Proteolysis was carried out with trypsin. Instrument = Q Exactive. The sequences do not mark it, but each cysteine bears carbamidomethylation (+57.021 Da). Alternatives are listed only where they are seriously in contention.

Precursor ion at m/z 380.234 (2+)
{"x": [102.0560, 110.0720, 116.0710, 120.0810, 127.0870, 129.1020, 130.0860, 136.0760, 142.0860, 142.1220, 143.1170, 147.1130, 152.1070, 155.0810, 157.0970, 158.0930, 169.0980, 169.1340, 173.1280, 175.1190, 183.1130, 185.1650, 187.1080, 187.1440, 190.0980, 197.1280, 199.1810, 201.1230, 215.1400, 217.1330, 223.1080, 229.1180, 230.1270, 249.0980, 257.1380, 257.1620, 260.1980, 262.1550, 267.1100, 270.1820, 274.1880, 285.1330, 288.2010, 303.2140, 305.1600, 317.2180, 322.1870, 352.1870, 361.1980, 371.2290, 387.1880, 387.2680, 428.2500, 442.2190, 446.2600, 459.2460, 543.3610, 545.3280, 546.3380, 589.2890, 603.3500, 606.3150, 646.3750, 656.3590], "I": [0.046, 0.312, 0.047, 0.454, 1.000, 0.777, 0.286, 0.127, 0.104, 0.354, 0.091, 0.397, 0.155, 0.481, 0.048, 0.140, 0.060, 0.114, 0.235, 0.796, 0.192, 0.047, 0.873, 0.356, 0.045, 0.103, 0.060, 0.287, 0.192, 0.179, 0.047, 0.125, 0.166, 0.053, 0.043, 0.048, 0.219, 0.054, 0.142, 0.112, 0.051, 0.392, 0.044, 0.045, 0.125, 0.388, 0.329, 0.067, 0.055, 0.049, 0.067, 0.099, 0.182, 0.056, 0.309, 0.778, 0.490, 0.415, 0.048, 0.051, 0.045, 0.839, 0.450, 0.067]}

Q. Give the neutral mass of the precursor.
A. Mass (neutral) 758.453 Da, computed as (m/z − 1.00728) × 2.

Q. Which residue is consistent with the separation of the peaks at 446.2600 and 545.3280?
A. gap=99.0680; residue=valine (V); residue mass=99.0684

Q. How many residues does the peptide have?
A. The peptide is 7 residues long.

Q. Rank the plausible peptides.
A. LTVEGLK
Estimated confidence: 0.99

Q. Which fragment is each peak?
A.
102.0560: imm E
129.1020: y1-H2O+
130.0860: y1-NH3+
147.1130: y1+
187.1440: a2+
197.1280: b2-H2O+
215.1400: b2+
260.1980: y2+
317.2180: y3+
371.2290: parent-H2O++
387.1880: internal TVEG
428.2500: y4-H2O+
446.2600: y4+
545.3280: y5+
646.3750: y6+

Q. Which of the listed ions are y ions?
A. y1, y2, y3, y4, y5 and y6.